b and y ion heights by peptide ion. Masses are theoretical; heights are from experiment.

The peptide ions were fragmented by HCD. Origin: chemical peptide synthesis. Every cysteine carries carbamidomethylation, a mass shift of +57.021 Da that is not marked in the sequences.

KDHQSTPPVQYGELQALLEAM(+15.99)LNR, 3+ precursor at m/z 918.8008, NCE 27
175.119   1740 <y_1>
244.129   435 <b_2>
289.162   2029 <y_2>
381.188   580 <b_3>
397.693   724 <b_7 2+>
402.246   1740 <y_3>
431.726   435 <y_7 2+>
446.220   724 <b_8 2+>
495.754   580 <b_9 2+>
509.247   1014 <b_4>
549.281   1884 <y_4>
559.783   3623 <b_10 2+>
596.279   724 <b_5>
620.318   5654 <y_5>
641.315   1449 <b_11 2+>
669.826   2029 <b_12 2+>
697.326   6958 <b_6>
734.347   5654 <b_13 2+>
749.361   8115 <y_6>
790.889   3333 <b_14 2+>
818.922   435 <y_14 2+>
854.918   4639 <b_15 2+>
862.445   10000 <y_7>
890.437   5361 <b_16 2+>
891.432   4492 <b_8>
946.979   3914 <b_17 2+>
975.529   7100 <y_8>
990.500   3188 <b_9>
1003.521   1449 <b_18 2+>
1029.538   3044 <y_18 2+>
1046.566   7969 <y_9>
1068.042   580 <b_19 2+>
1118.559   2754 <b_10>
1174.625   4783 <y_10>
1281.622   870 <b_11>
1287.709   1449 <y_11>
1338.644   435 <b_12>
1416.752   435 <y_12>
1467.686   1160 <b_13>
1473.773   1594 <y_13>

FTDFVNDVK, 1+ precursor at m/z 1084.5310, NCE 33
147.113   1300 <y_1>
246.181   3101 <y_2>
249.123   1400 <b_2>
361.208   1600 <y_3>
364.150   10000 <b_3>
475.251   7300 <y_4>
511.219   4800 <b_4>
574.320   2800 <y_5>
610.287   2700 <b_5>
721.388   3501 <y_6>
724.330   600 <b_6>
836.415   1400 <y_7>
839.357   3201 <b_7>
937.463   400 <y_8>
938.425   500 <b_8>

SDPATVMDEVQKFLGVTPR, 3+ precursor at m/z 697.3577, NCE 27
175.119   345 <y_1>
203.066   1723 <b_2>
272.172   345 <y_2>
300.119   517 <b_3>
371.156   1034 <b_4>
373.219   1034 <y_3>
459.282   345 <y_8 2+>
472.204   862 <b_5>
472.288   517 <y_4>
523.311   172 <y_9 2+>
529.309   4827 <y_5>
571.272   517 <b_6>
572.846   517 <y_10 2+>
637.367   1034 <y_11 2+>
642.393   2241 <y_6>
694.880   1896 <y_12 2+>
702.313   345 <b_7>
760.401   5690 <y_13 2+>
789.462   1896 <y_7>
809.935   4310 <y_14 2+>
860.459   10000 <y_15 2+>
895.977   3274 <y_16 2+>
917.557   862 <y_8>
944.503   6380 <y_17 2+>
1045.615   517 <y_9>
1301.604   172 <b_12>

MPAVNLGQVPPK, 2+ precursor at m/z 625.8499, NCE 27
147.113   500 <y_1>
229.101   1300 <b_2>
244.166   1000 <y_2>
300.138   2500 <b_3>
341.218   10000 <y_3>
399.206   1400 <b_4>
513.249   300 <b_5>
560.330   7998 <y_11 2+>
738.451   1100 <y_7>
811.413   800 <b_8>
852.494   3999 <y_8>
910.482   2600 <b_9>
951.562   2800 <y_9>
1022.599   3401 <y_10>
1119.652   1400 <y_11>

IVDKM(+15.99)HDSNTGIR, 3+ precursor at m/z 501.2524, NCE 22
213.160   2222 <b_2>
428.205   1111 <b_7 2+>
645.299   10000 <y_11 2+>
694.833   3333 <y_12 2+>